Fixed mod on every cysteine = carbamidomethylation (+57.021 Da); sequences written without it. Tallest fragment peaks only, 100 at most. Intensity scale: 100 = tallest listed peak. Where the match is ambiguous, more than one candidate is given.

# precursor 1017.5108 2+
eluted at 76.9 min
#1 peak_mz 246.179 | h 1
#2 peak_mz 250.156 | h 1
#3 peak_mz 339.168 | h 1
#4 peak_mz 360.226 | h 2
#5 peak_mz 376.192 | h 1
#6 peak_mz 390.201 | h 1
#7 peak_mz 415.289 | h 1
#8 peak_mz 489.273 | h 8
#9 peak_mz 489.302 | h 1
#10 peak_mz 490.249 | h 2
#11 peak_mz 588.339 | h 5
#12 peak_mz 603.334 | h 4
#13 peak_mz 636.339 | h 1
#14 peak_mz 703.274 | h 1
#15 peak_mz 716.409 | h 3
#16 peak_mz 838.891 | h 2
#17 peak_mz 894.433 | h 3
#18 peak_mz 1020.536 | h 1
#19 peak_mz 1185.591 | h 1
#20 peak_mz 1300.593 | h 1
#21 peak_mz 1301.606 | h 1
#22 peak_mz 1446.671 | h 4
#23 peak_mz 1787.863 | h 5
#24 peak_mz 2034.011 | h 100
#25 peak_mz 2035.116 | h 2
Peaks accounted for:
m/z 2034.011: prec
m/z 489.273: b4
m/z 1787.863: y15
m/z 588.339: b5
m/z 1446.671: y12
m/z 603.334: y5
m/z 894.433: y15^2
m/z 716.409: y6
m/z 490.249: y4
m/z 360.226: b3
m/z 390.201: internal FIE
m/z 246.179: y2
m/z 1301.606: b11-18+i
m/z 1300.593: b11-18
ID: VFIEVFDDESHLLEDVK (toss-up); VFIEVFDDESHLIEDVK (toss-up)

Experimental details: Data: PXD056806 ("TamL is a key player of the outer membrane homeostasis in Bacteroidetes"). The origin of the sample is Flavobacterium johnsoniae. Experimental condition: medium: CYE medium. Peptides were generated by digestion with trypsin. The peptides were measured on timsTOF Pro.